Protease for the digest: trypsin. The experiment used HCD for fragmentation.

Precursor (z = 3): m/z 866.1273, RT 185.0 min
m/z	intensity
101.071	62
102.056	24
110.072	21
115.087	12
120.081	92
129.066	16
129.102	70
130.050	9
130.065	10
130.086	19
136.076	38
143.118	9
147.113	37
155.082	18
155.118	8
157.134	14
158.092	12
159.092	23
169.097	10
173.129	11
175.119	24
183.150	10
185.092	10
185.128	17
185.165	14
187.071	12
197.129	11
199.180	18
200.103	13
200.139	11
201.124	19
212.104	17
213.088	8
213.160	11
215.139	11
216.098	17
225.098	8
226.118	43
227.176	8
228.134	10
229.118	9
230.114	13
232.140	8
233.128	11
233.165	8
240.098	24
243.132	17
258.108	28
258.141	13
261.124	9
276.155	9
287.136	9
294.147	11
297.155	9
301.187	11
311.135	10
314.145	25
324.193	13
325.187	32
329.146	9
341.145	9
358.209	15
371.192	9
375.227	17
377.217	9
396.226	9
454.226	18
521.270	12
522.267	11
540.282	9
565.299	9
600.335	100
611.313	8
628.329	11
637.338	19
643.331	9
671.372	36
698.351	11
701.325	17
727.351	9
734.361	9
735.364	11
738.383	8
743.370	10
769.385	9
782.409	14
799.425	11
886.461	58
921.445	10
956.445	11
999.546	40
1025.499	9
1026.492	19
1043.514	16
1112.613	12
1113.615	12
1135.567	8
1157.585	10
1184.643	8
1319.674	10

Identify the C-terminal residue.
It is lysine (K).

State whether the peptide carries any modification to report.
Nope.

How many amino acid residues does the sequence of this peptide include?
23 residues long.

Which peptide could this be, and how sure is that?
QTWKLEGEALEQAIISQAPQVEK
Conf.: firm
Lower-ranked matches: n/a

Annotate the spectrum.
101.071: a1, 102.056: imm(E), 129.102: y1-H2O, 130.086: y1-NH3, 147.113: y1, 159.092: imm(W), 212.104: b2-H2O, 213.088: b2-NH3, 230.114: b2, 240.098: GEA-H2O internal, 258.108: GEA internal, 258.141: y2-H2O, 276.155: y2, 287.136: SQA internal, 297.155: QAP internal, 311.135: EQA-H2O internal, 325.187: PQV internal, 329.146: EQA internal, 371.192: LEQ internal, 375.227: y3, 396.226: APQV internal, 454.226: PQVE internal, 522.267: b9^2+, 600.335: y5, 643.331: b11^2+, 671.372: y6, 698.351: b12-H2O^2+, 734.361: b13-NH3^2+, 769.385: b6-NH3, 782.409: y7-NH3, 799.425: y7, 886.461: y8, 999.546: y9, 1025.499: b9-H2O, 1026.492: b9-NH3, 1043.514: b9

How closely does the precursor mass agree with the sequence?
+2.2 ppm, based on a calculated m/z of 866.1254.